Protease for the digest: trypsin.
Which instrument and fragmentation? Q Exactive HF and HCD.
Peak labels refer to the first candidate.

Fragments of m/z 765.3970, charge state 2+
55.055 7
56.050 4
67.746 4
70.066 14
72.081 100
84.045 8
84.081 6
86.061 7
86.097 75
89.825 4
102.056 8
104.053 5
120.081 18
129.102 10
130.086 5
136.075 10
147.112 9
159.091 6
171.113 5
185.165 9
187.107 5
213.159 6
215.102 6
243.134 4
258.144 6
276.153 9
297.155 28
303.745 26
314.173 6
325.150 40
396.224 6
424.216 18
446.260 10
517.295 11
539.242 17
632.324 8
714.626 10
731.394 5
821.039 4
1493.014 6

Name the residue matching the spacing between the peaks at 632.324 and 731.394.
The difference is 99.070, which corresponds to valine (V), residue mass 99.068.

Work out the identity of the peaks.
72.08  imm V
84.05  a1
84.08  imm K-NH3
86.10  imm L/I
102.06  imm E
120.08  imm F
129.10  y1-H2O
130.09  y1-NH3
147.11  y1
171.11  internal-GI
185.17  internal-LV-CO
187.11  internal-VD-CO
213.16  internal-LV
215.10  internal-VD
243.13  internal-IE
258.14  y2-H2O
276.15  y2
297.16  a3
314.17  internal-VVD
325.15  b3
396.22  a4
424.22  b4
446.26  y4
517.30  y5
539.24  b5
632.32  y6
731.39  y7

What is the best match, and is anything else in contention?
(pyro)-QNVVDFLVDAGIEK
Est. probability: 99%

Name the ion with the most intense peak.
m/z 72.081 is labelled imm V, which refers to the immonium ion of valine.

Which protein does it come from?
Tyrosine--tRNA ligase (tyrS, A0A3F3HG44), residues 348 to 361.

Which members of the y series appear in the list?
y1, y2, y4, y5, y6 and y7.